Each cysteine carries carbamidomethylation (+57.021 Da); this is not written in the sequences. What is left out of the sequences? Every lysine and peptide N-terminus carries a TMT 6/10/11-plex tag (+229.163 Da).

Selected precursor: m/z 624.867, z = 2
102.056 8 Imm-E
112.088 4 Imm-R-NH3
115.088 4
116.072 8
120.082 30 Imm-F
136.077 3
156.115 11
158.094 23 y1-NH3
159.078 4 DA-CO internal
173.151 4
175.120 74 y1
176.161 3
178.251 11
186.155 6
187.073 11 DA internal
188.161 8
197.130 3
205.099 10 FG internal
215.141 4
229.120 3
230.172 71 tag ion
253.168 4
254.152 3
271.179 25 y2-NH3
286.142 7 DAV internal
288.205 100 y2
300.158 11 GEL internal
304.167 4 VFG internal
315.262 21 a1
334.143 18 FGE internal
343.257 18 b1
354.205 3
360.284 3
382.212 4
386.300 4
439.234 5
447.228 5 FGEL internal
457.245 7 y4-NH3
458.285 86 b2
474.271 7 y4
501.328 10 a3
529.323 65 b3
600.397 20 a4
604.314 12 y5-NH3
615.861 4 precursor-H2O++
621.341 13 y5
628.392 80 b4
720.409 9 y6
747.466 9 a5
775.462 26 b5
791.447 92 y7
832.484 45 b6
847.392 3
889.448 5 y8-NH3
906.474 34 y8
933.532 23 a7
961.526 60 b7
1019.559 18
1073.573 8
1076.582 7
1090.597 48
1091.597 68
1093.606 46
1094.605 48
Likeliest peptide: LDAVFGELR
ID confidence: 99%
Runners-up: none
Modifications: only the fixed ones
Formula: C54[13C]4H94N13[15N]O16
Monoisotopic mass: 1247.7077 Da
Intensity explained: 76%
Protein: Metal-dependent carboxypeptidase (Dhaf_2889, B8FXJ3)
Location: 171-179
Precursor neutral mass: 1247.719 Da
Order not shown by the fragments: none

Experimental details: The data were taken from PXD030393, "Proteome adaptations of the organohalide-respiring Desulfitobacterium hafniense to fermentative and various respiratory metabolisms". Species sampled: Desulfitobacterium hafniense DCB-2. Sample conditions: strain: DCB-2; material: cells; extract: OFF-Gel peptide fraction; fraction: 01. Digested with trypsin. For these measurements the instrument was Orbitrap Fusion Lumos and fragmentation was done by HCD.